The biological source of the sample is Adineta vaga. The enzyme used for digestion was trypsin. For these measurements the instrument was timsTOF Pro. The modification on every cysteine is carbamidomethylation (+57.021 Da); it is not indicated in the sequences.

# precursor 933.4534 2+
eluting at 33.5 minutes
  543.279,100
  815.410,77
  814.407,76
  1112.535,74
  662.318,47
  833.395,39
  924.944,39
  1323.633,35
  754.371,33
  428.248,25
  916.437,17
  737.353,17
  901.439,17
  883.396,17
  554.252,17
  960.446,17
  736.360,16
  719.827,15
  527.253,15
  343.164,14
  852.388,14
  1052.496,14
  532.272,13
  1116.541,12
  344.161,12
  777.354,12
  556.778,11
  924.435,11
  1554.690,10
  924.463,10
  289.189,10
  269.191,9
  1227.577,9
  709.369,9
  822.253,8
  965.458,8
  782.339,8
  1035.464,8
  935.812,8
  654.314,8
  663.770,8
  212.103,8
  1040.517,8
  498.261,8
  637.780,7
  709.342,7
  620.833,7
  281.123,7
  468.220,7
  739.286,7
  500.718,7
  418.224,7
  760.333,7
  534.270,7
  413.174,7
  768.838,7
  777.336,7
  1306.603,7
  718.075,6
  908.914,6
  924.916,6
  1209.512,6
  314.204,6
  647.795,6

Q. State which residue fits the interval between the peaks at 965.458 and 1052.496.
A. Between the peaks lies a gap of 87.038, matching serine (S), for which the residue mass is 87.032.

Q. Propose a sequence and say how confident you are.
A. SLLNDPNPNSPANNEAAK - 99%

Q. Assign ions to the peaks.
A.
m/z 212.10: int. PN
m/z 289.19: y3
m/z 314.20: b3
m/z 418.22: y4
m/z 428.25: b4
m/z 532.27: y5
m/z 543.28: b5
m/z 556.78: y11^2+
m/z 662.32: y13^2+
m/z 719.83: y14^2+
m/z 736.36: b7-H2O
m/z 737.35: b7-NH3
m/z 754.37: b7
m/z 814.41: y8
m/z 815.41: y8 isotope
m/z 833.40: y16^2+
m/z 901.44: y9
m/z 924.44: parent-H2O^2+
m/z 924.94: parent-NH3^2+
m/z 965.46: b9
m/z 1035.46: b10-NH3
m/z 1052.50: b10
m/z 1112.54: y11
m/z 1306.60: y13-NH3
m/z 1323.63: y13

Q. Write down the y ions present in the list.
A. y3, y4, y5, y8, y9, y11, y13, y14 and y16.

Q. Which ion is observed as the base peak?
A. Assignment for m/z 543.279: b5, i.e. the first 5 residues (SLLND), charge 1+.

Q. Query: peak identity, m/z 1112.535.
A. The ion y11 accounts for m/z 1112.535: the last 11 residues (PNSPANNEAAK), charge 1+.

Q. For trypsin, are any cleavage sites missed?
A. It has none.